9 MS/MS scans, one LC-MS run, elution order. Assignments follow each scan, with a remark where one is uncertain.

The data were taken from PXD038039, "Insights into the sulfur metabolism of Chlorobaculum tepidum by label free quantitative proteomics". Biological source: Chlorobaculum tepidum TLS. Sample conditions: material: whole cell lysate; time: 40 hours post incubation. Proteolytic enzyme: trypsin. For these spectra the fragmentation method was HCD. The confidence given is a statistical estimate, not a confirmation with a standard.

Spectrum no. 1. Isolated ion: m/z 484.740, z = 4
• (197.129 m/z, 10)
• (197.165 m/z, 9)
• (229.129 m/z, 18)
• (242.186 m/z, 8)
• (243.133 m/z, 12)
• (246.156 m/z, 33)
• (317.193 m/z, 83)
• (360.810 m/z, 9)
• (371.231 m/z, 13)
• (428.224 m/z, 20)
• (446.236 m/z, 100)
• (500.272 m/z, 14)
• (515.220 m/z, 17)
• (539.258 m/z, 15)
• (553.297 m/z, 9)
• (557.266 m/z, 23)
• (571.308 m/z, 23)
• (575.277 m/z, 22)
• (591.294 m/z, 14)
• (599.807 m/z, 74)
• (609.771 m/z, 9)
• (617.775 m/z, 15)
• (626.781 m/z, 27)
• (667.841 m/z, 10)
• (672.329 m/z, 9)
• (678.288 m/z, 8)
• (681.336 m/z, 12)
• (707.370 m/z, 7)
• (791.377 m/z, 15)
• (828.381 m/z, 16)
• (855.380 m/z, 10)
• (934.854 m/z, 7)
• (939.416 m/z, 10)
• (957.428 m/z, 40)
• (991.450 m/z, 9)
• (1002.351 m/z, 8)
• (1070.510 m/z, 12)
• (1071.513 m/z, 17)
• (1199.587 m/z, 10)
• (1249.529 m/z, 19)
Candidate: KLEEAINREDYEEAAR
Reliability: 99%
Chemical formula: C81H130N24O31
Calculated mass: 1934.9334 Da
Intensity explained: 68%
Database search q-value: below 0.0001
Protein's organism: Chlorobaculum tepidum
Assigned peaks:
• (197.129 m/z, 10) ?
• (197.165 m/z, 9) ?
• (229.129 m/z, 18) y2-NH3
• (242.186 m/z, 8) b2
• (243.133 m/z, 12) int LE
• (246.156 m/z, 33) y2
• (317.193 m/z, 83) y3
• (360.810 m/z, 9) ?
• (371.231 m/z, 13) b3
• (428.224 m/z, 20) y4-H2O
• (446.236 m/z, 100) y4
• (500.272 m/z, 14) b4
• (515.220 m/z, 17) int NRED
• (539.258 m/z, 15) ?
• (553.297 m/z, 9) b5-H2O
• (557.266 m/z, 23) y5-H2O
• (571.308 m/z, 23) b5
• (575.277 m/z, 22) y5
• (591.294 m/z, 14) b10-NH3++
• (599.807 m/z, 74) b10++
• (609.771 m/z, 9) ?
• (617.775 m/z, 15) y10-H2O++
• (626.781 m/z, 27) y10++
• (667.841 m/z, 10) ?
• (672.329 m/z, 9) b11-H2O++
• (678.288 m/z, 8) ?
• (681.336 m/z, 12) b11++
• (707.370 m/z, 7) ?
• (791.377 m/z, 15) ?
• (828.381 m/z, 16) ?
• (855.380 m/z, 10) ?
• (934.854 m/z, 7) ?
• (939.416 m/z, 10) ?
• (957.428 m/z, 40) ?
• (991.450 m/z, 9) ?
• (1002.351 m/z, 8) ?
• (1070.510 m/z, 12) ?
• (1071.513 m/z, 17) ?
• (1199.587 m/z, 10) ?
• (1249.529 m/z, 19) ?

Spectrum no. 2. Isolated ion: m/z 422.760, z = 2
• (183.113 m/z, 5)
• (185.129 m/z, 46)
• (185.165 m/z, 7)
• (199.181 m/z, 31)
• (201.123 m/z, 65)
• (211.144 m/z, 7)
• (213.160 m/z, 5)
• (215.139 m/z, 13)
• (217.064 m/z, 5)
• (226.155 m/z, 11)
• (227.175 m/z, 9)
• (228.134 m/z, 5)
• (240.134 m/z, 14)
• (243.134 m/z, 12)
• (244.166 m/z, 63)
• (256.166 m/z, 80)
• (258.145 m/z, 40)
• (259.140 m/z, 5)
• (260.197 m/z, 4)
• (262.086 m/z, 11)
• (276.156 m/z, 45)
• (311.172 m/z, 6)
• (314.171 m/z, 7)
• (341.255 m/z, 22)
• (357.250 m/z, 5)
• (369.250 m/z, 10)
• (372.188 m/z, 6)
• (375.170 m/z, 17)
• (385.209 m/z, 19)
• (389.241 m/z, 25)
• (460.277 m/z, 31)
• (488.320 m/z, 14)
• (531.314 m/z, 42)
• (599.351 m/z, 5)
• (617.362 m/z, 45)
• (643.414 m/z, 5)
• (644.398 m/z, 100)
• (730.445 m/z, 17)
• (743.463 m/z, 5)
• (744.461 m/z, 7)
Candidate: TVLAAIEK
Reliability: 99%
Chemical formula: C38H69N9O12
Calculated mass: 843.5066 Da
Intensity explained: 64%
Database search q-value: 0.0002
Protein's organism: Chlorobaculum tepidum
Assigned peaks:
• (183.113 m/z, 5) b2-H2O
• (185.129 m/z, 46) int LA
• (185.165 m/z, 7) int VL-CO
• (199.181 m/z, 31) ?
• (201.123 m/z, 65) b2
• (211.144 m/z, 7) ?
• (213.160 m/z, 5) int VL
• (215.139 m/z, 13) int IE-CO
• (217.064 m/z, 5) ?
• (226.155 m/z, 11) ?
• (227.175 m/z, 9) ?
• (228.134 m/z, 5) ?
• (240.134 m/z, 14) ?
• (243.134 m/z, 12) int IE
• (244.166 m/z, 63) ?
• (256.166 m/z, 80) int LAA
• (258.145 m/z, 40) y2-H2O
• (259.140 m/z, 5) ?
• (260.197 m/z, 4) ?
• (262.086 m/z, 11) ?
• (276.156 m/z, 45) y2
• (311.172 m/z, 6) ?
• (314.171 m/z, 7) int AIE
• (341.255 m/z, 22) ?
• (357.250 m/z, 5) ?
• (369.250 m/z, 10) int LAAI
• (372.188 m/z, 6) ?
• (375.170 m/z, 17) ?
• (385.209 m/z, 19) int AAIE
• (389.241 m/z, 25) y3
• (460.277 m/z, 31) y4
• (488.320 m/z, 14) ?
• (531.314 m/z, 42) y5
• (599.351 m/z, 5) ?
• (617.362 m/z, 45) ?
• (643.414 m/z, 5) ?
• (644.398 m/z, 100) y6
• (730.445 m/z, 17) ?
• (743.463 m/z, 5) y7
• (744.461 m/z, 7) ?

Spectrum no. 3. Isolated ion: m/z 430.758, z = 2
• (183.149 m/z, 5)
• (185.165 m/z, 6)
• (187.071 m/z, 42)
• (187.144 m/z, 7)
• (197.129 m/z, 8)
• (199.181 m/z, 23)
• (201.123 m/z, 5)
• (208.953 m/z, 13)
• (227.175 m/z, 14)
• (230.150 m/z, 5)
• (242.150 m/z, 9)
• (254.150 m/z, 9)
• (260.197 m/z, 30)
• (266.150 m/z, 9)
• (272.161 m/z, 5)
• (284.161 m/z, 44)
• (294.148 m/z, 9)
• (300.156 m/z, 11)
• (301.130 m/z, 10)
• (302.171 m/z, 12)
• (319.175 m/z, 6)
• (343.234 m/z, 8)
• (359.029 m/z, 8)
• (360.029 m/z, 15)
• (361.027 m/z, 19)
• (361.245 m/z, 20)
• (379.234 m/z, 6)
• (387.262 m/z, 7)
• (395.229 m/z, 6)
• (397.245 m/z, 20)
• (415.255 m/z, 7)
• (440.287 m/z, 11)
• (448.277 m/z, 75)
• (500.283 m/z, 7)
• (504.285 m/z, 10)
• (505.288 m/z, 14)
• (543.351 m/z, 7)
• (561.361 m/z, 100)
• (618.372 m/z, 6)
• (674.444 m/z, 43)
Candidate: DAIISTIK
Reliability: 99%
Chemical formula: C38H69N9O13
Calculated mass: 859.5015 Da
Intensity explained: 67%
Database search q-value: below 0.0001
Protein's organism: Chlorobaculum tepidum
Assigned peaks:
• (183.149 m/z, 5) ?
• (185.165 m/z, 6) ?
• (187.071 m/z, 42) b2
• (187.144 m/z, 7) ?
• (197.129 m/z, 8) ?
• (199.181 m/z, 23) int II-CO
• (201.123 m/z, 5) int IS
• (208.953 m/z, 13) ?
• (227.175 m/z, 14) int II
• (230.150 m/z, 5) ?
• (242.150 m/z, 9) ?
• (254.150 m/z, 9) ?
• (260.197 m/z, 30) y2
• (266.150 m/z, 9) ?
• (272.161 m/z, 5) a3
• (284.161 m/z, 44) int IST-H2O
• (294.148 m/z, 9) ?
• (300.156 m/z, 11) b3
• (301.130 m/z, 10) ?
• (302.171 m/z, 12) int IST
• (319.175 m/z, 6) ?
• (343.234 m/z, 8) y3-H2O
• (359.029 m/z, 8) ?
• (360.029 m/z, 15) ?
• (361.027 m/z, 19) ?
• (361.245 m/z, 20) y3
• (379.234 m/z, 6) ?
• (387.262 m/z, 7) ?
• (395.229 m/z, 6) b4-H2O
• (397.245 m/z, 20) ?
• (415.255 m/z, 7) int IIST
• (440.287 m/z, 11) ?
• (448.277 m/z, 75) y4
• (500.283 m/z, 7) ?
• (504.285 m/z, 10) ?
• (505.288 m/z, 14) ?
• (543.351 m/z, 7) y5-H2O
• (561.361 m/z, 100) y5
• (618.372 m/z, 6) ?
• (674.444 m/z, 43) y6

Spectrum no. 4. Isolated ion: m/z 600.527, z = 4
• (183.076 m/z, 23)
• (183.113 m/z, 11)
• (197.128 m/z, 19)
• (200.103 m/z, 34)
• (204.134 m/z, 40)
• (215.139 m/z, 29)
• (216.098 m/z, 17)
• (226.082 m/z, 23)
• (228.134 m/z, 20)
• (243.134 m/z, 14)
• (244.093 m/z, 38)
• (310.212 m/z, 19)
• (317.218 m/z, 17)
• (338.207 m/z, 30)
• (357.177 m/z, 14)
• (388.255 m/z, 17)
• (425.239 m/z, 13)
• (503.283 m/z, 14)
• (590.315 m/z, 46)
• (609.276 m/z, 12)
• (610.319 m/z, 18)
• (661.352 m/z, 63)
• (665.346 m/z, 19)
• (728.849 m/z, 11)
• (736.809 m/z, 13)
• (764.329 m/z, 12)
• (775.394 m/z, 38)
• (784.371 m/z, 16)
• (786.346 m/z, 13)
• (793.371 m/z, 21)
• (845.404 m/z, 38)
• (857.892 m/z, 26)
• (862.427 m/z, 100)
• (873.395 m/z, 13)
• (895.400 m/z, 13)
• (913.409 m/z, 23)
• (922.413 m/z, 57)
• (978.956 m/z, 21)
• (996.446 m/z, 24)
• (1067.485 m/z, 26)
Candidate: AQNEIEEEFNKATDDSSSKEK
Reliability: 99%
Chemical formula: C98H155N27O43
Calculated mass: 2398.0772 Da
Intensity explained: 32%
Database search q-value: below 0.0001
Protein's organism: Chlorobaculum tepidum
Assigned peaks:
• (183.076 m/z, 23) b2-NH3
• (183.113 m/z, 11) ?
• (197.128 m/z, 19) ?
• (200.103 m/z, 34) b2
• (204.134 m/z, 40) ?
• (215.139 m/z, 29) ?
• (216.098 m/z, 17) ?
• (226.082 m/z, 23) ?
• (228.134 m/z, 20) ?
• (243.134 m/z, 14) ?
• (244.093 m/z, 38) ?
• (310.212 m/z, 19) ?
• (317.218 m/z, 17) ?
• (338.207 m/z, 30) ?
• (357.177 m/z, 14) int NEI
• (388.255 m/z, 17) ?
• (425.239 m/z, 13) ?
• (503.283 m/z, 14) ?
• (590.315 m/z, 46) ?
• (609.276 m/z, 12) ?
• (610.319 m/z, 18) ?
• (661.352 m/z, 63) ?
• (665.346 m/z, 19) y6
• (728.849 m/z, 11) y13++
• (736.809 m/z, 13) ?
• (764.329 m/z, 12) ?
• (775.394 m/z, 38) ?
• (784.371 m/z, 16) y14-H2O++
• (786.346 m/z, 13) ?
• (793.371 m/z, 21) y14++
• (845.404 m/z, 38) ?
• (857.892 m/z, 26) y15++
• (862.427 m/z, 100) ?
• (873.395 m/z, 13) ?
• (895.400 m/z, 13) y8
• (913.409 m/z, 23) y16-H2O++
• (922.413 m/z, 57) y16++
• (978.956 m/z, 21) y17++
• (996.446 m/z, 24) y9
• (1067.485 m/z, 26) y10

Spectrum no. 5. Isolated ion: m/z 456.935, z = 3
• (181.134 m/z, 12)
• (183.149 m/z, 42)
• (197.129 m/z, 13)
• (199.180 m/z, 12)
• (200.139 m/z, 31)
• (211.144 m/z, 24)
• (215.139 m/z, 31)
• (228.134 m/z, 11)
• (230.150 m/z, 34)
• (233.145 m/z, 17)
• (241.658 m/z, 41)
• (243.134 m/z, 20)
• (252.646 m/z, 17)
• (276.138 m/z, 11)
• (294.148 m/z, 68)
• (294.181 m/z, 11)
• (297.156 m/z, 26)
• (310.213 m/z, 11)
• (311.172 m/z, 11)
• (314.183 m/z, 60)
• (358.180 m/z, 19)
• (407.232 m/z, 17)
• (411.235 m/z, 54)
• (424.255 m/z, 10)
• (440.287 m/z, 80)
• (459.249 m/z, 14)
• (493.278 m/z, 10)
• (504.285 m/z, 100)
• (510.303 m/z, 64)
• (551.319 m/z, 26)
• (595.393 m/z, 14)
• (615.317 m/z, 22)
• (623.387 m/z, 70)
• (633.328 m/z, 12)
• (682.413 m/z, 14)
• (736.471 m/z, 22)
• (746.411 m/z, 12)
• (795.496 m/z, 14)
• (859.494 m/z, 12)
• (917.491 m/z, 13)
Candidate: KANPVLLEPIM[Oxidation]K
Reliability: 99%
Chemical formula: C62H109N15O17S
Calculated mass: 1367.7847 Da
Intensity explained: 86%
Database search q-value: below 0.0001
Protein's organism: Chlorobaculum tepidum
Assigned peaks:
• (181.134 m/z, 12) ?
• (183.149 m/z, 42) int PI-CO
• (197.129 m/z, 13) int PV
• (199.180 m/z, 12) ?
• (200.139 m/z, 31) b2
• (211.144 m/z, 24) int PI
• (215.139 m/z, 31) int LE-CO
• (228.134 m/z, 11) ?
• (230.150 m/z, 34) y2-CH4SO
• (233.145 m/z, 17) ?
• (241.658 m/z, 41) ?
• (243.134 m/z, 20) int LE
• (252.646 m/z, 17) y4++
• (276.138 m/z, 11) y2-H2O
• (294.148 m/z, 68) y2
• (294.181 m/z, 11) ?
• (297.156 m/z, 26) b3-NH3
• (310.213 m/z, 11) int PVL
• (311.172 m/z, 11) int NPV
• (314.183 m/z, 60) b3
• (358.180 m/z, 19) int PIM[Oxidation]
• (407.232 m/z, 17) y3
• (411.235 m/z, 54) b4
• (424.255 m/z, 10) b8-H2O++
• (440.287 m/z, 80) y4-CH4SO
• (459.249 m/z, 14) ?
• (493.278 m/z, 10) b5-NH3
• (504.285 m/z, 100) y4
• (510.303 m/z, 64) b5
• (551.319 m/z, 26) ?
• (595.393 m/z, 14) a6
• (615.317 m/z, 22) y5-H2O
• (623.387 m/z, 70) b6
• (633.328 m/z, 12) y5
• (682.413 m/z, 14) y6-CH4SO
• (736.471 m/z, 22) b7
• (746.411 m/z, 12) y6
• (795.496 m/z, 14) y7-CH4SO
• (859.494 m/z, 12) y7
• (917.491 m/z, 13) ?

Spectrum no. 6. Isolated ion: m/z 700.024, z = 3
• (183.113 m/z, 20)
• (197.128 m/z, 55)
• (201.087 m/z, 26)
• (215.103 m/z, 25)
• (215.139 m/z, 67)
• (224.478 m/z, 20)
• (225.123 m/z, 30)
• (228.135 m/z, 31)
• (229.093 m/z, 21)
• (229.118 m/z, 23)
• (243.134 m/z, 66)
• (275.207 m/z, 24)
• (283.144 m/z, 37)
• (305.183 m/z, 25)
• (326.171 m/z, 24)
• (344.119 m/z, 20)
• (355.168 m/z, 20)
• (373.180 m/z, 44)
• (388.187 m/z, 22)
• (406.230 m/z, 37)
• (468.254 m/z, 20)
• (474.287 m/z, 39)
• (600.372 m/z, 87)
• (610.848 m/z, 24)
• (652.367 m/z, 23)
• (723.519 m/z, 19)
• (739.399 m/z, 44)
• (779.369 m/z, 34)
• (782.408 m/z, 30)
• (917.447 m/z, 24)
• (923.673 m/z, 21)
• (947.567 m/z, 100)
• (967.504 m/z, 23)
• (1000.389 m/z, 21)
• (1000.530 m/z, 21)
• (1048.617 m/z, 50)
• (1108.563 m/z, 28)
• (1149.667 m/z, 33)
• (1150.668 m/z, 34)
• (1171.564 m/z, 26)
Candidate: [Gln->pyro-Glu]-QIYFDNNATTPLHPEVKK
Reliability: 99%
Chemical formula: C96H144N24O29
Calculated mass: 2097.0531 Da
Intensity explained: 43%
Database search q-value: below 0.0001
Protein's organism: Chlorobaculum tepidum
Assigned peaks:
• (183.113 m/z, 20) ?
• (197.128 m/z, 55) a2
• (201.087 m/z, 26) ?
• (215.103 m/z, 25) ?
• (215.139 m/z, 67) ?
• (224.478 m/z, 20) ?
• (225.123 m/z, 30) b2
• (228.135 m/z, 31) ?
• (229.093 m/z, 21) ?
• (229.118 m/z, 23) ?
• (243.134 m/z, 66) ?
• (275.207 m/z, 24) y2
• (283.144 m/z, 37) ?
• (305.183 m/z, 25) ?
• (326.171 m/z, 24) int PEV
• (344.119 m/z, 20) int DNN
• (355.168 m/z, 20) ?
• (373.180 m/z, 44) ?
• (388.187 m/z, 22) b3
• (406.230 m/z, 37) ?
• (468.254 m/z, 20) ?
• (474.287 m/z, 39) y8++
• (600.372 m/z, 87) y5
• (610.848 m/z, 24) y11++
• (652.367 m/z, 23) ?
• (723.519 m/z, 19) ?
• (739.399 m/z, 44) ?
• (779.369 m/z, 34) ?
• (782.408 m/z, 30) y14++
• (917.447 m/z, 24) ?
• (923.673 m/z, 21) ?
• (947.567 m/z, 100) y8
• (967.504 m/z, 23) ?
• (1000.389 m/z, 21) ?
• (1000.530 m/z, 21) ?
• (1048.617 m/z, 50) y9
• (1108.563 m/z, 28) ?
• (1149.667 m/z, 33) y10
• (1150.668 m/z, 34) y10 M+1
• (1171.564 m/z, 26) ?

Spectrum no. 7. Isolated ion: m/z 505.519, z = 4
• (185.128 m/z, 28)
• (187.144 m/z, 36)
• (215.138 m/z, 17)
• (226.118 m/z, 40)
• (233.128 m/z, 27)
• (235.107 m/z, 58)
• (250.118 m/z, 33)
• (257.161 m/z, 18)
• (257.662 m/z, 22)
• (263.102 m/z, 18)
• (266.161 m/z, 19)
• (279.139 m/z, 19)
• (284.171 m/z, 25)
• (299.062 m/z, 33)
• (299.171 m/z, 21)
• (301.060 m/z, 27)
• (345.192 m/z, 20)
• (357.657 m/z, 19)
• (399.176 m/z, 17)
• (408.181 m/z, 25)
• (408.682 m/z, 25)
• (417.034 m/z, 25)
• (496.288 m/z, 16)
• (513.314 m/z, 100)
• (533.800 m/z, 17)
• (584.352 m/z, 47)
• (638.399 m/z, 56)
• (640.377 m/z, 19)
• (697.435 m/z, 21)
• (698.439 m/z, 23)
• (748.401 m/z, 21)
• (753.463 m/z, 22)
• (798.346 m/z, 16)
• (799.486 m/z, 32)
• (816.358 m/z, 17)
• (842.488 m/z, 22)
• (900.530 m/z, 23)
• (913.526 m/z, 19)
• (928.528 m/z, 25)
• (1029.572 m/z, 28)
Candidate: AINYEGAGTIEFLLDKHK
Reliability: 90%
Chemical formula: C92H143N23O28
Calculated mass: 2018.0473 Da
Intensity explained: 17%
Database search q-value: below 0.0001
Protein's organism: Chlorobaculum tepidum
Assigned peaks:
• (185.128 m/z, 28) b2
• (187.144 m/z, 36) ?
• (215.138 m/z, 17) ?
• (226.118 m/z, 40) ?
• (233.128 m/z, 27) ?
• (235.107 m/z, 58) ?
• (250.118 m/z, 33) ?
• (257.161 m/z, 18) ?
• (257.662 m/z, 22) ?
• (263.102 m/z, 18) ?
• (266.161 m/z, 19) y2-H2O
• (279.139 m/z, 19) ?
• (284.171 m/z, 25) y2
• (299.062 m/z, 33) ?
• (299.171 m/z, 21) b3
• (301.060 m/z, 27) ?
• (345.192 m/z, 20) ?
• (357.657 m/z, 19) ?
• (399.176 m/z, 17) ?
• (408.181 m/z, 25) ?
• (408.682 m/z, 25) ?
• (417.034 m/z, 25) ?
• (496.288 m/z, 16) ?
• (513.314 m/z, 100) ?
• (533.800 m/z, 17) ?
• (584.352 m/z, 47) ?
• (638.399 m/z, 56) ?
• (640.377 m/z, 19) y5
• (697.435 m/z, 21) ?
• (698.439 m/z, 23) ?
• (748.401 m/z, 21) ?
• (753.463 m/z, 22) y6
• (798.346 m/z, 16) ?
• (799.486 m/z, 32) ?
• (816.358 m/z, 17) ?
• (842.488 m/z, 22) ?
• (900.530 m/z, 23) y7
• (913.526 m/z, 19) ?
• (928.528 m/z, 25) ?
• (1029.572 m/z, 28) y8

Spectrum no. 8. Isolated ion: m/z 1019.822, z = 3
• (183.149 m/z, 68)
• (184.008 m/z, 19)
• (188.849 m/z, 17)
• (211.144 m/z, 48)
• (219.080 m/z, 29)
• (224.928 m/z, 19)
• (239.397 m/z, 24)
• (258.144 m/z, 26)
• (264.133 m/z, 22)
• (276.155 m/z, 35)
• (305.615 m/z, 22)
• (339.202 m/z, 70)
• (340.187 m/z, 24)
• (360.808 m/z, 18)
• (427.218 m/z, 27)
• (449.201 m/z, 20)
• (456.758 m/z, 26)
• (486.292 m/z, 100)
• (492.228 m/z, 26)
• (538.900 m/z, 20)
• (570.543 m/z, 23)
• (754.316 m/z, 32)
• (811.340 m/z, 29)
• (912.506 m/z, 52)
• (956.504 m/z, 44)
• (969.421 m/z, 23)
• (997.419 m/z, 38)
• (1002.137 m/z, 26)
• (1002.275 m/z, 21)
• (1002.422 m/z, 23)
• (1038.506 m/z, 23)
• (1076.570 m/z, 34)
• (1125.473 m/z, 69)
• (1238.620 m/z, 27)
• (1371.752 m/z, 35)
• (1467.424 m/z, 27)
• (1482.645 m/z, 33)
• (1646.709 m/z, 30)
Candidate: [Gln->pyro-Glu]-QYLNHDGWQIENYPLQYPESLPIEK
Reliability: 90%
Chemical formula: C142H201N33O43
Calculated mass: 3056.4556 Da
Intensity explained: 44%
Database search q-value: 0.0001
Protein's organism: Chlorobaculum tepidum
Assigned peaks:
• (183.149 m/z, 68) ?
• (184.008 m/z, 19) ?
• (188.849 m/z, 17) ?
• (211.144 m/z, 48) ?
• (219.080 m/z, 29) ?
• (224.928 m/z, 19) ?
• (239.397 m/z, 24) ?
• (258.144 m/z, 26) y2-H2O
• (264.133 m/z, 22) ?
• (276.155 m/z, 35) y2
• (305.615 m/z, 22) ?
• (339.202 m/z, 70) int PLQ
• (340.187 m/z, 24) int PIE
• (360.808 m/z, 18) ?
• (427.218 m/z, 27) int PESL
• (449.201 m/z, 20) ?
• (456.758 m/z, 26) y8++
• (486.292 m/z, 100) y4
• (492.228 m/z, 26) ?
• (538.900 m/z, 20) ?
• (570.543 m/z, 23) ?
• (754.316 m/z, 32) b6
• (811.340 m/z, 29) b7
• (912.506 m/z, 52) y8
• (956.504 m/z, 44) ?
• (969.421 m/z, 23) a8
• (997.419 m/z, 38) b8
• (1002.137 m/z, 26) ?
• (1002.275 m/z, 21) ?
• (1002.422 m/z, 23) ?
• (1038.506 m/z, 23) ?
• (1076.570 m/z, 34) ?
• (1125.473 m/z, 69) b9
• (1238.620 m/z, 27) ?
• (1371.752 m/z, 35) ?
• (1467.424 m/z, 27) ?
• (1482.645 m/z, 33) ?
• (1646.709 m/z, 30) ?

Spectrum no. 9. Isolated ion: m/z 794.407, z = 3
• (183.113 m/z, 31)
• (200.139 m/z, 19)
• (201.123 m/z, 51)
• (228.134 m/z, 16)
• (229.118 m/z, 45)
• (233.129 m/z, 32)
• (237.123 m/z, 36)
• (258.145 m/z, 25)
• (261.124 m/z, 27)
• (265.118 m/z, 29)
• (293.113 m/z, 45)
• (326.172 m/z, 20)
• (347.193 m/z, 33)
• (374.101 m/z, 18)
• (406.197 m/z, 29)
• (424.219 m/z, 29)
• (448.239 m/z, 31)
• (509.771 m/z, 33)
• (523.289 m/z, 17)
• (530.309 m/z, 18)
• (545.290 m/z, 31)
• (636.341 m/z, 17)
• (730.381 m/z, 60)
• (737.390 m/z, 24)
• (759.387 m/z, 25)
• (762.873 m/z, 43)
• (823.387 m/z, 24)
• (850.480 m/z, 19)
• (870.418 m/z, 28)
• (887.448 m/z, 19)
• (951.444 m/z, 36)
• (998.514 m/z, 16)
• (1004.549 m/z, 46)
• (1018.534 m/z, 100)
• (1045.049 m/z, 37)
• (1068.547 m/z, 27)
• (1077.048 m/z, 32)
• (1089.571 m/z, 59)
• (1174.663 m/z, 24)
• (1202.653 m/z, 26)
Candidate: IDPYLRPLYDALQDM[Oxidation]LTAEK
Reliability: 80%
Alternative assignments: IDPYLRPYLDALQDM[Oxidation]LTAEK 10%
Assigned peaks under the best match:
• (183.113 m/z, 31) ?
• (200.139 m/z, 19) ?
• (201.123 m/z, 51) a2
• (228.134 m/z, 16) ?
• (229.118 m/z, 45) b2
• (233.129 m/z, 32) ?
• (237.123 m/z, 36) ?
• (258.145 m/z, 25) y2-H2O
• (261.124 m/z, 27) ?
• (265.118 m/z, 29) ?
• (293.113 m/z, 45) ?
• (326.172 m/z, 20) b3
• (347.193 m/z, 33) y3
• (374.101 m/z, 18) ?
• (406.197 m/z, 29) ?
• (424.219 m/z, 29) ?
• (448.239 m/z, 31) y4
• (509.771 m/z, 33) ?
• (523.289 m/z, 17) ?
• (530.309 m/z, 18) int PYLR
• (545.290 m/z, 31) ?
• (636.341 m/z, 17) ?
• (730.381 m/z, 60) ?
• (737.390 m/z, 24) ?
• (759.387 m/z, 25) y7-CH4SO
• (762.873 m/z, 43) ?
• (823.387 m/z, 24) y7
• (850.480 m/z, 19) ?
• (870.418 m/z, 28) ?
• (887.448 m/z, 19) y8-CH4SO
• (951.444 m/z, 36) y8
• (998.514 m/z, 16) ?
• (1004.549 m/z, 46) ?
• (1018.534 m/z, 100) ?
• (1045.049 m/z, 37) y18-CH4SO++
• (1068.547 m/z, 27) ?
• (1077.048 m/z, 32) y18++
• (1089.571 m/z, 59) ?
• (1174.663 m/z, 24) ?
• (1202.653 m/z, 26) ?